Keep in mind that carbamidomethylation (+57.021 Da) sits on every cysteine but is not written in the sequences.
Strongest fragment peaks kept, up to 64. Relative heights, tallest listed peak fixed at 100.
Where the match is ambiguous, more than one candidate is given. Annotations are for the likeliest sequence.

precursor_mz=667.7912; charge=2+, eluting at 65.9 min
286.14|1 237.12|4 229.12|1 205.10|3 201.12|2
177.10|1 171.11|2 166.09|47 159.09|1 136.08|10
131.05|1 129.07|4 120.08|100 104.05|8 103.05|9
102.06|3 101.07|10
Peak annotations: 101.07 is int GA-CO | 104.05 is imm(M) | 120.08 is imm(F) | 129.07 is int GA | 166.09 is y1 | 171.11 is int LG | 177.10 is a2 | 201.12 is int DL-CO | 205.10 is b2 | 229.12 is int DL | 237.12 is y2 | 286.14 is int DLG
ID: FGADSFGMDLGAF (tentative)

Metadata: Sample details: organism: Vibrio anguillarum. Proteolysis was carried out with trypsin. Acquisition: HCD on Q Exactive.